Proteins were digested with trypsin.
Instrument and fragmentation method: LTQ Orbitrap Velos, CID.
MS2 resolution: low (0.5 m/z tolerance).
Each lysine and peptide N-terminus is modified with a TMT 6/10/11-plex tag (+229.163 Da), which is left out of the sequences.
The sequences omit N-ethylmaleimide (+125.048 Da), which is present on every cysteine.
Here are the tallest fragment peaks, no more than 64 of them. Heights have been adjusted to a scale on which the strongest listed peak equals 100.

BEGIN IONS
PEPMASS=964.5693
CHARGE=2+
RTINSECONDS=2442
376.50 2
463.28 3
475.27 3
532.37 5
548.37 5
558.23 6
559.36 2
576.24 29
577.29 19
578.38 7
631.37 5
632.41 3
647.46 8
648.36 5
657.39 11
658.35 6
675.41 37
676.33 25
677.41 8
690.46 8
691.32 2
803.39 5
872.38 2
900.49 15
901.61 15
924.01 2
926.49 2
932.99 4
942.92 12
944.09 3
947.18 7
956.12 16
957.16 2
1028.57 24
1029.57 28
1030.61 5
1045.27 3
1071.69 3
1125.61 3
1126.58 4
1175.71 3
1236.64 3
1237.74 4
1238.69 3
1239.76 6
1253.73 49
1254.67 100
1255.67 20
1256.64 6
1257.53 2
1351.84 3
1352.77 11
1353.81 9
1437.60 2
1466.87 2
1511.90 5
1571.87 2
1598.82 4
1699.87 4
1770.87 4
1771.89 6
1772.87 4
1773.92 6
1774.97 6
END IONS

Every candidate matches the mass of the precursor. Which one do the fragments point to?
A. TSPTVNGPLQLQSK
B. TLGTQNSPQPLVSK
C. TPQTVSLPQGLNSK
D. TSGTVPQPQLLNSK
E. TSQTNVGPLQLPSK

It's D: TSGTVPQPQLLNSK. Totals of matched b and y ions: 2 for A, 6 for B, 8 for C, 15 for D and 4 for E.

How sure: 0.99
Ion assignments: 1253.73 -> y9, 675.41 -> b5, 576.24 -> b4, 1028.57 -> y7, 577.29 -> y3, 900.49 -> b7, 657.39 -> b5-H2O, 1352.77 -> y10, 1353.81 -> y10 isotope, 690.46 -> y4, 647.46 -> a5, 578.38 -> y3 isotope, 558.23 -> b4-H2O, 548.37 -> a4, 803.39 -> y5, 1236.64 -> y9-NH3, 1125.61 -> b9, 1351.84 -> b11, 463.28 -> y2, 475.27 -> b3, 1238.69 -> b10, 691.32 -> y4 isotope